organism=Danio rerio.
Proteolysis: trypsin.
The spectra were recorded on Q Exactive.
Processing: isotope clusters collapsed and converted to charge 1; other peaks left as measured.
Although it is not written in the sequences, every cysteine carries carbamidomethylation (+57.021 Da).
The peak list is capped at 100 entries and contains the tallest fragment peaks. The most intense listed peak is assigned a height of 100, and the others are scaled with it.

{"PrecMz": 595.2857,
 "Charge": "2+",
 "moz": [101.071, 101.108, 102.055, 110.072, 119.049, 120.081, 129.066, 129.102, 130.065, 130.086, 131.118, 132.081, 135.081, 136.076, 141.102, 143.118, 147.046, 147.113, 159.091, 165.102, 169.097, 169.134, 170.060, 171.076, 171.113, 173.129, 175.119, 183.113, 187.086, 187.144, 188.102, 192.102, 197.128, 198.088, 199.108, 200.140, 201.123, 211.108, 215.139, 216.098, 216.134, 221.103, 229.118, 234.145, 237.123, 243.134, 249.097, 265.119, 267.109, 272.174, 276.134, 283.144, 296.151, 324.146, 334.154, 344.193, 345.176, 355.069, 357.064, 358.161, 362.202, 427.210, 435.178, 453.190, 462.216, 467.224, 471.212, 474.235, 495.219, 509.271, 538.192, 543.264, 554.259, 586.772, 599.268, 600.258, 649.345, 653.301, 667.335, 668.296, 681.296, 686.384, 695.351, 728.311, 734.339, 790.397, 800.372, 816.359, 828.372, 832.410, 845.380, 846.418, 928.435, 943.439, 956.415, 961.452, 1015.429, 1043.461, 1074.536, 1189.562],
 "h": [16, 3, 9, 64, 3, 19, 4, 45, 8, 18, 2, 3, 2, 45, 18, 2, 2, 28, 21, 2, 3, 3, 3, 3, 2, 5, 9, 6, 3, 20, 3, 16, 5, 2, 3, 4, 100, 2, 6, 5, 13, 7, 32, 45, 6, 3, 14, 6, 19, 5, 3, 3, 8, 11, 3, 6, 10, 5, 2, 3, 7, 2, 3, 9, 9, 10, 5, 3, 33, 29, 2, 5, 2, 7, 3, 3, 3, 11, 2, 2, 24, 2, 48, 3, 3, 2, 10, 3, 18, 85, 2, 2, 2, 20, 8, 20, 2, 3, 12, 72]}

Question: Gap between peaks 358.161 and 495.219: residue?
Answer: It works out to 137.058, which fits histidine (H) (residue mass 137.059).

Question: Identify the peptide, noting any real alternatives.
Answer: DLEHWFQSK 99%

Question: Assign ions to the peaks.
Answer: {"101.071": "imm(Q)", "101.108": "imm(K)", "102.055": "imm(E)", "110.072": "imm(H)", "120.081": "imm(F)", "129.102": "y1-H2O", "130.086": "y1-NH3", "147.113": "y1", "159.091": "imm(W)", "188.102": "int. QS-CO", "198.088": "int. QS-H2O", "201.123": "a2", "211.108": "b2-H2O", "215.139": "int. LE-CO", "216.098": "int. QS", "216.134": "y2-H2O", "229.118": "b2", "234.145": "y2", "243.134": "int. LE", "249.097": "int. EH-H2O", "267.109": "int. EH", "276.134": "int. FQ", "296.151": "int. HW-CO", "324.146": "int. HW", "334.154": "int. WF", "344.193": "y3-H2O", "345.176": "y3-NH3", "358.161": "b3", "362.202": "y3", "435.178": "int. EHW-H2O", "453.190": "int. EHW", "462.216": "int. WFQ", "467.224": "a4", "471.212": "int. HWF", "495.219": "b4", "509.271": "y4", "586.772": "precursor-NH3^2", "599.268": "int. HWFQ", "600.258": "int. EHWF", "653.301": "a5", "681.296": "b5", "695.351": "y5", "800.372": "a6", "828.372": "b6", "832.410": "y6", "943.439": "y7-H2O", "961.452": "y7", "1043.461": "b8", "1074.536": "y8", "1189.562": "precursor"}